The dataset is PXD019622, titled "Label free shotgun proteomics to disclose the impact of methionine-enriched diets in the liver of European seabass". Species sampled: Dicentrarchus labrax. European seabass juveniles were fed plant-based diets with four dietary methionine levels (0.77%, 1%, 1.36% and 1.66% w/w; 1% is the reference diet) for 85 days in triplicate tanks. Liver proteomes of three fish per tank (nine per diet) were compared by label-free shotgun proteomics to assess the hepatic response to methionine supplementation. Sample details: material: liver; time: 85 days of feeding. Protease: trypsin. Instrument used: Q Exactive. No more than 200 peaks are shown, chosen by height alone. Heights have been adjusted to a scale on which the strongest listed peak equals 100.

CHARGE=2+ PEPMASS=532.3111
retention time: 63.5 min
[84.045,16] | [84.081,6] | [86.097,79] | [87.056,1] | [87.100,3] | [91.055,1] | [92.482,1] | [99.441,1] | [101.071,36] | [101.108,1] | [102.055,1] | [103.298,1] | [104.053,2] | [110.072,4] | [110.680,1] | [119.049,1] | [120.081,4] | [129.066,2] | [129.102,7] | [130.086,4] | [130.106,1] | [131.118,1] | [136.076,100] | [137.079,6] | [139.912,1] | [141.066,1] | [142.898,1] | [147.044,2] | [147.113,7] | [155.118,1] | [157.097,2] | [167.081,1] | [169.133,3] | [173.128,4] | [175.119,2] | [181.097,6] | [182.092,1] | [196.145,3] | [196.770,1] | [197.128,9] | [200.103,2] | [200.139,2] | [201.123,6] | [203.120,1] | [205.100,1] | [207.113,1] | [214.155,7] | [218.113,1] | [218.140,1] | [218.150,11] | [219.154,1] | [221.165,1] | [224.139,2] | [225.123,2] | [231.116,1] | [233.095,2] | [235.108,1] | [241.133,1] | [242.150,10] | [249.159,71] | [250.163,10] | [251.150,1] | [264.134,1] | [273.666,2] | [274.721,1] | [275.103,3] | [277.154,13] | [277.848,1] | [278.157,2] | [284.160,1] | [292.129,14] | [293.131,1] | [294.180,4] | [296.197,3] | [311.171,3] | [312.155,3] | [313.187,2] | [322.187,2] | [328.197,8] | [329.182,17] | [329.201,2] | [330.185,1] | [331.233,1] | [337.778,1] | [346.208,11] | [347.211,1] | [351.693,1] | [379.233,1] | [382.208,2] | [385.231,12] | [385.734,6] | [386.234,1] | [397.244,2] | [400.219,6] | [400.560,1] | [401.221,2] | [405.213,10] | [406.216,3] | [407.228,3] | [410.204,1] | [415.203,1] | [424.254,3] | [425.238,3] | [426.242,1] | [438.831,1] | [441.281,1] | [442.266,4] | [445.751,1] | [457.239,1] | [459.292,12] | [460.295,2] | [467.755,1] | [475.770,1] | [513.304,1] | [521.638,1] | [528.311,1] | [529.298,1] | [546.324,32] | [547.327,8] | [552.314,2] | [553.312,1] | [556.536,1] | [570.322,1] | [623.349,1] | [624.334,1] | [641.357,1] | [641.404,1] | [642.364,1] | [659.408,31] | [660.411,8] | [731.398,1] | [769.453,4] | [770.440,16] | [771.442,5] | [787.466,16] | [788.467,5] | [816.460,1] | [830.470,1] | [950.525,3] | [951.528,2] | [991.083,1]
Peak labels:
147.11  y1
218.15  y2
346.21  y3
459.29  y4
546.32  y5
273.67  y5²⁺
659.41  y6
787.47  y7
950.53  y8
475.77  y8²⁺
277.15  b2
405.21  b3
129.10  y1-H2O
130.09  y1-NH3
200.14  y2-H2O
201.12  y2-NH3
328.20  y3-H2O
329.18  y3-NH3
441.28  y4-H2O
442.27  y4-NH3
528.31  y5-H2O
529.30  y5-NH3
641.40  y6-H2O
769.45  y7-H2O
770.44  y7-NH3
385.23  y7-H2O²⁺
249.16  a2
200.10  internal-QA
214.16  internal-QI-CO
242.15  internal-QI
264.13  internal-YQ-CO
292.13  internal-YQ
313.19  internal-LQA
400.22  internal-SLQA
84.05  Q-NH3 immonium
84.08  K-NH3 immonium
86.10  L/I immonium
101.07  Q immonium
101.11  K immonium
136.08  Y immonium
87.10  L/I immonium 13C
130.11  y1-H2O 13C
137.08  Y immonium 13C
219.15  y2 13C
250.16  a2 13C
278.16  b2 13C
293.13  internal-YQ 13C
329.20  y3-H2O 13C
330.19  y3-NH3 13C
347.21  y3 13C
385.73  y7-H2O²⁺ 13C
386.23  y7-H2O²⁺ 13C2
401.22  internal-SLQA 13C
406.22  b3 13C
460.30  y4 13C
547.33  y5 13C
660.41  y6 13C
771.44  y7-NH3 13C
788.47  y7 13C
951.53  y8 13C
Sequence: LYQISLQAK
ID confidence: near certain
Competing matches: none in contention
Explained intensity: 83%
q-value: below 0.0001
Observed mass: 1062.608 Da
Residues whose order the peaks leave open: none